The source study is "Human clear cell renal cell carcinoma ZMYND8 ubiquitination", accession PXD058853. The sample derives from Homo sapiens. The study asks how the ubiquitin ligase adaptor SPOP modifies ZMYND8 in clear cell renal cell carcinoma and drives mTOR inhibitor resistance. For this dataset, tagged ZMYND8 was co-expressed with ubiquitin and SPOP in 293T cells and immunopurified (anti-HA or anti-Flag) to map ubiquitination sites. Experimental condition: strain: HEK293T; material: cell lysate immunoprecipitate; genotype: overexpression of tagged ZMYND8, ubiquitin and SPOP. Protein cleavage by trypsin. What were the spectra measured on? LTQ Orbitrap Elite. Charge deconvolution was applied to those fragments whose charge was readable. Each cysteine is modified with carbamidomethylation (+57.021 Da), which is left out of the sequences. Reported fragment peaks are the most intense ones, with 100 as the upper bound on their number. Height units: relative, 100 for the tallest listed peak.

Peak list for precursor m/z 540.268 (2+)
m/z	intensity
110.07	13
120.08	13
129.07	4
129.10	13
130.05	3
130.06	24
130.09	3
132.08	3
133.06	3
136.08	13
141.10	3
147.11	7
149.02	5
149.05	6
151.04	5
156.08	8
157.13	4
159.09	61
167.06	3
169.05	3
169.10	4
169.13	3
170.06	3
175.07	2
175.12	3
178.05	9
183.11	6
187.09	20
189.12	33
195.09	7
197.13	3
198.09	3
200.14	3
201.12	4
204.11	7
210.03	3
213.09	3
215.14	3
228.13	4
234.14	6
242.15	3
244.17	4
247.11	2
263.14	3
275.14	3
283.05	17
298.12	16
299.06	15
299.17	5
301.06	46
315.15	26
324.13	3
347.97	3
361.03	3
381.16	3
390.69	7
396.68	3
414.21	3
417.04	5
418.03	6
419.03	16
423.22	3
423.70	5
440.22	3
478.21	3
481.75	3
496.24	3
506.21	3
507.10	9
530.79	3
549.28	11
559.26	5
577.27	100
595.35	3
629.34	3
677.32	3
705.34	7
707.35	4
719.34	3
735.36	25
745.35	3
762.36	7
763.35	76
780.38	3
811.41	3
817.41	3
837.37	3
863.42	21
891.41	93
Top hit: GHEGPVWQVA
Assignment confidence: very strong, 99%
Also possible: none in contention
Modified residues: none
Theoretical neutral mass: 1078.5196 Da
Protein: Protein SEC13 homolog (SEC13, P55735)
Measured neutral mass: 1078.521 Da
Cleavage: one end was not made by the enzyme
Peak labels:
m/z 189.12: y2
m/z 195.09: b2
m/z 324.13: b3
m/z 381.16: b4
m/z 577.27: b6
m/z 763.35: b7
m/z 891.41: b8
m/z 299.17: y3-H2O
m/z 559.26: b6-H2O
m/z 735.36: a7
m/z 863.42: a8
m/z 169.13: PV-CO internal
m/z 197.13: PV internal
m/z 200.14: QV-CO internal
m/z 228.13: QV internal
m/z 315.15: WQ internal
m/z 414.21: VWQ internal
m/z 110.07: Imm-H
m/z 159.09: Imm-W